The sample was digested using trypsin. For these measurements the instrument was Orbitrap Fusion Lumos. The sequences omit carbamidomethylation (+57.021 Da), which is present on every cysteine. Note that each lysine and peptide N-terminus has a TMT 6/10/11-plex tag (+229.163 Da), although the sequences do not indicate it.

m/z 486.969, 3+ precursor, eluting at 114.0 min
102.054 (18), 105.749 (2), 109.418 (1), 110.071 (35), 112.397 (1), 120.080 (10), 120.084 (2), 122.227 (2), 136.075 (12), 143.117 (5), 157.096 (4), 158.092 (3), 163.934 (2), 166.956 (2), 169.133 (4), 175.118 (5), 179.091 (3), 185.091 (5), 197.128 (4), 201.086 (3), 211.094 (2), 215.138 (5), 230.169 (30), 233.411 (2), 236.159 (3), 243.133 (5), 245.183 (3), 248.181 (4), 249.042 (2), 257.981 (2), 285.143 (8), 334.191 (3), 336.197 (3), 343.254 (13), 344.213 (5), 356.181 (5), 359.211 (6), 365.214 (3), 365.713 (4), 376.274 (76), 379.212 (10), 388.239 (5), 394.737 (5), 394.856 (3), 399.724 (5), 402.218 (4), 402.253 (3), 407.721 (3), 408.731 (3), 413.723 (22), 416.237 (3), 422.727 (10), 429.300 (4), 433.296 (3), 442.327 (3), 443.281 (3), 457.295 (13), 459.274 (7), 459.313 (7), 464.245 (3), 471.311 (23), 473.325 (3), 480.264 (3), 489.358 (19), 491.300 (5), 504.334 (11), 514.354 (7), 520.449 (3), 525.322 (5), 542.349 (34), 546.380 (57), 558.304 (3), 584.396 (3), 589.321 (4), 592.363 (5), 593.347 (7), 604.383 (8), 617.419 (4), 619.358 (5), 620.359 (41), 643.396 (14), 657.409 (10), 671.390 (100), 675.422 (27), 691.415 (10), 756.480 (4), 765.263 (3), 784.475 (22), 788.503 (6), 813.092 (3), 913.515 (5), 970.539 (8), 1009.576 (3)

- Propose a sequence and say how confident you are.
  LQAEIEGLK
Conf.: very strong, 99%

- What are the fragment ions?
  - y1 +K, 376.274
- y2 +L, 489.358
- y2²⁺, 245.183
- y3 +G, 546.380
- y4 +E, 675.422
- y5 +I, 788.503
- y6²⁺ +E, 459.274
- b1 +L, 343.254
- b2 +Q, 471.311
- b3 +A, 542.349
- b4 +E, 671.390
- b5 +I, 784.475
- b6 +E, 913.515
- b7 +G, 970.539
- y4-H2O, 657.409
- b3-NH3, 525.322
- a3, 514.354
- a4, 643.396
- a5, 756.480
- int AE, 201.086
- int EI-CO, 215.138
- int EI, 243.133
- Imm-E, 102.054
- tag ion, 230.169

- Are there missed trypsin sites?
  Count: 0.